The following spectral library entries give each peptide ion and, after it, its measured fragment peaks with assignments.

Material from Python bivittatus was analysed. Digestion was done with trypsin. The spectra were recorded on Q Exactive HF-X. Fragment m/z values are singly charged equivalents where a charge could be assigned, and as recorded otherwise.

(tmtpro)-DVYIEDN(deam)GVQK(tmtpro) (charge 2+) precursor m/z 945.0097
136.076 44 imm Y
173.150 34
175.119 32
179.170 46
210.026 113
230.170 306
232.177 74
233.180 145
305.214 278 intact tag
323.225 32
333.189 25
348.256 34
388.288 114
419.238 32
420.241 942 b1
431.261 30
451.320 600 y1
491.315 125 a2
519.310 516 b2
561.369 32 y2-H2O
562.351 97 y2-NH3
574.333 29
575.330 30
578.343 46
579.378 352 y2
580.348 46
636.401 41
654.378 163 a3
678.446 93 y3
682.373 689 b3
695.376 33
718.442 39 y4-NH3
735.468 999 y4
767.462 100 a4
795.457 390 b4
804.490 51
832.490 61
833.469 33 y5-NH3
850.495 468 y5
896.501 29 a5
924.499 239 b5
965.522 207 y6
1039.526 525 b6
1057.536 65
1076.553 42 y7-H2O
1094.566 193 y7
1136.543 30 b7-H2O
1154.461 24
1154.553 540 b7
1207.648 108 y8
1211.575 177 b8
1282.646 28 a9
1310.643 127 b9
1370.717 61 y9
1438.697 74 b10
1469.778 71 y10
1584.803 35
1710.860 57
1714.872 80
1728.875 283
1731.890 82
1732.889 337
1870.998 60
1889.010 474 precursor
Estimated confidence: 99%

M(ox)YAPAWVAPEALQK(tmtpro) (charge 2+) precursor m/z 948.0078
110.072 108
136.076 58 imm Y
138.055 56
141.102 41 internal AP-CO
159.092 135 imm W
169.097 111 internal AP
175.119 48
184.072 94
230.170 101
233.180 56
247.108 93 b2-CH4SO
283.111 94 a2
298.140 53 internal APE
300.134 40
305.214 90 intact tag
311.106 400 b2
318.145 128 b3-CH4SO
323.225 77
327.181 40
355.176 282 internal PAW
357.191 39 internal AWV
382.143 403 b3
388.288 55
398.218 40
426.214 52 internal APAW
426.249 78
434.257 66
451.320 348 y1
454.245 170 internal PAWV
497.287 77
525.282 107 internal PAWVA
547.340 65
550.233 39 b5
562.352 55 y2-NH3
579.378 196 y2
646.409 61
672.315 44 b6-CH4SO
692.462 135 y3
720.349 61
736.311 61 b6
763.500 170 y4
771.381 51 b7-CH4SO
833.431 53
835.376 41 b7
863.538 36
892.543 53 y5
989.594 999 y6
996.495 102
1051.560 49
1060.632 561 y7
1133.552 45
1159.701 172 y8
1250.657 58
1262.595 123
1345.632 77
1345.779 71 y9
1409.630 65
1513.870 87 y11
1734.930 75
1738.792 49
1739.951 50
1877.074 36
1894.919 38
1895.058 239
Estimated confidence: 99%

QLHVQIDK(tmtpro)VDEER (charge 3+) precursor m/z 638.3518
110.072 999 imm H
112.087 39 imm R-NH3
138.066 50
158.092 51 y1-NH3
164.118 44
175.119 338 y1
196.144 335
197.128 161
209.140 371 internal HV-CO
214.155 211 a2
224.139 257 b2-H2O
228.134 40 internal VQ
230.170 110
237.135 252 internal HV
251.150 108 internal LH
304.162 362 y2
305.214 67 intact tag
318.193 43
323.225 127
334.187 168
344.172 55
347.183 99
361.198 257 b3-H2O
362.182 598 b3-NH3
365.193 53 internal HVQ
379.209 299 b3
388.289 49
433.204 356 y3
433.255 130
451.320 63
460.267 37 b4-H2O
461.250 116 b4-NH3
478.278 72 b4
548.231 81 y4
589.307 102 b5-NH3
647.299 64 y5
647.404 37 internal DK(tmtpro)V
724.362 61
921.476 193
1003.574 54
1036.503 109
1079.602 286 y6
1102.645 36
1149.587 184
1194.628 225 y7
1260.624 244
1277.646 409
1307.712 278 y8
1359.691 54
1376.714 445
1417.754 177 y9-H2O
1419.747 182
1435.771 739 y9
1499.806 41
1513.772 144
1514.777 218
1534.839 716 y10
1672.901 623
1719.891 51
1737.900 197
1757.959 122
1878.017 66
1896.026 234
1913.082 73
Estimated confidence: 99%